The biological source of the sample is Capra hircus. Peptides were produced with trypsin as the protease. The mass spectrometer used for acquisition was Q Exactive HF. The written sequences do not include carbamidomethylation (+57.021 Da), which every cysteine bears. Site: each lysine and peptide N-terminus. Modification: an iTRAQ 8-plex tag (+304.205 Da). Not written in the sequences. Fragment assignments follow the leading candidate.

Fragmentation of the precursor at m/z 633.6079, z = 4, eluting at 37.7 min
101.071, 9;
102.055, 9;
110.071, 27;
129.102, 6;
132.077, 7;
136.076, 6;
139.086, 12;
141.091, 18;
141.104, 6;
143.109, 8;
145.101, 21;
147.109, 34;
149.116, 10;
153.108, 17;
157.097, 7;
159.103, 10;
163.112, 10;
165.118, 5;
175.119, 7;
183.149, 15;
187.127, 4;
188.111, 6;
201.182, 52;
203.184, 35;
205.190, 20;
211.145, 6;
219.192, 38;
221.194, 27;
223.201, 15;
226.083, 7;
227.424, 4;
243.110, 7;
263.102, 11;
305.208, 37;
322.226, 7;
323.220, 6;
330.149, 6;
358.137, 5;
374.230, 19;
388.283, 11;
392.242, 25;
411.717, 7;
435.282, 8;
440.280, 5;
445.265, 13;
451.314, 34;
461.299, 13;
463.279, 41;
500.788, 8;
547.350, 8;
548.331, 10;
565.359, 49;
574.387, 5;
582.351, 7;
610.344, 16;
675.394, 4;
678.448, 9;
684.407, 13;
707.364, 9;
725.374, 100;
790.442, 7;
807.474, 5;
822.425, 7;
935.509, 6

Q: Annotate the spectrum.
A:
mz,ion
101.07,immonium Q
102.06,immonium E
305.21,tag ion
392.24,b1+
435.28,a2+
445.27,b2-H2O+
451.31,y1+
463.28,b2+
547.35,y2-H2O+
548.33,y2-NH3+
565.36,y2+
582.35,a3+
610.34,b3+
675.39,b7-H2O++
678.45,y3+
684.41,b7++
707.36,b4-H2O+
725.37,b4+
790.44,y8-NH3++
807.47,y4+
822.43,b5+
935.51,b6+

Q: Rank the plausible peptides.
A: SAFDPLKNQDEINK
ID confidence: confident, 99%

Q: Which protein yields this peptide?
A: Trafficking from ER to golgi regulator (TFG, A0A452E1E7), residues 167 to 180.